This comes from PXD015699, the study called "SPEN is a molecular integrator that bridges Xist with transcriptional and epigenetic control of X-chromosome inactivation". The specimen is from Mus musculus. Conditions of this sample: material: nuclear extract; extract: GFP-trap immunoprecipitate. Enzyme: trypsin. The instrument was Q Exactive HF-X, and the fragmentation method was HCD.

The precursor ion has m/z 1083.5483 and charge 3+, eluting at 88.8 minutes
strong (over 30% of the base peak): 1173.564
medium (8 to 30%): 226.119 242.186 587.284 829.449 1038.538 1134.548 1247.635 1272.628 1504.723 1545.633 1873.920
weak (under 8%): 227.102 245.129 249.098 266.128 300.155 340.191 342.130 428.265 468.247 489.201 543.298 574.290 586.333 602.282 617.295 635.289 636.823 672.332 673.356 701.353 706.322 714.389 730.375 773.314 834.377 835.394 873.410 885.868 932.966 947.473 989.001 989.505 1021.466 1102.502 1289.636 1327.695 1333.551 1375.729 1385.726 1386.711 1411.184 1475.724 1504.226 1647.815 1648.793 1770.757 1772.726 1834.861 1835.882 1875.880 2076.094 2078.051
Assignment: IKWDEYGEIIKPEDFLVPELQATEEEK
Match probability: 0.99
Chemical formula: C149H226N32O49; Mass error: +1.7 ppm; Intensity explained: 68%; Bond coverage: 17 of 26; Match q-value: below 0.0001; Source protein: Cleavage and polyadenylation specificity factor subunit 2 (Cpsf2, O35218); Taxon: Mus musculus; Precursor neutral mass: 3247.623 Da
Ion assignments: 227.102 int. PE, 242.186 b(2)+, 300.155 int. GEI, 342.130 int. PED, 428.265 b(3)+, 468.247 int. PELQ, 489.201 int. PEDF, 543.298 b(4)+, 587.284 y(10)++, 602.282 int. PEDFL, 635.289 y(5)+, 636.823 y(11)++, 672.332 b(5)+, 701.353 int. PEDFLV, 706.322 y(6)+, 834.377 y(7)+, 835.394 b(6)+, 947.473 y(8)+, 989.001 b(16)++, 989.505 b(16)++ iso1, 1021.466 b(8)+, 1038.538 b(17)++, 1134.548 b(9)+, 1173.564 y(10)+, 1247.635 b(10)+, 1272.628 y(11)+, 1375.729 b(11)+, 1385.726 y(12)+, 1411.184 y(24)++, 1504.226 y(25)++, 1504.723 y(25)++ iso1, 1647.815 y(14)+, 1873.920 y(16)+, 2076.094 b(17)+